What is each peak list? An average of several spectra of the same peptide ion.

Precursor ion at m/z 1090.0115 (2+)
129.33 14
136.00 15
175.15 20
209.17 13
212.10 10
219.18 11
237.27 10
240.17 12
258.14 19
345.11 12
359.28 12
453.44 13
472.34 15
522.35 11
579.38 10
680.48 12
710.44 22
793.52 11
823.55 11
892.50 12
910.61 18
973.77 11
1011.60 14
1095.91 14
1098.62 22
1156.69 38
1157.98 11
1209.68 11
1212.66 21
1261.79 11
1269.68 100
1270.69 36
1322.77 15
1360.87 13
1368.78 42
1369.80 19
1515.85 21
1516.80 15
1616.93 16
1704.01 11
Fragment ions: {"175.15": "y1 +R", "453.44": "y3 +MF", "710.44": "y5 +QE", "823.55": "y6 +I", "1011.60": "y8 +TS", "1098.62": "y9 +S", "1212.66": "y10 +N", "1269.68": "y11 +G", "1368.78": "y12 +V", "1515.85": "y13 +F", "1616.93": "y14 +T", "1704.01": "y15 +S", "258.14": "b3 +GLS", "240.17": "b3-H2O", "793.52": "b8-H2O", "892.50": "b9-H2O or y7-H2O", "910.61": "y7 or b9", "1270.69": "y11 isotope", "1369.80": "y12 isotope", "1516.80": "y13 isotope"}
Match: GLSMSSTFVGNSTSIQEMFR
Assignment confidence: firm, 99%
Mods: none | Chemical formula: C92H147N25O32S2 | Theoretical neutral mass: 2178.0085 Da | Explained intensity: 63% | Order not shown by the fragments: G1-S3, M4-S5, T13-S14, Q16-E17, M18-F19

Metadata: The biological material was derived from Zea mays. Fragmentation mode: HCD. The fragment scans are low resolution (about ±0.5 m/z).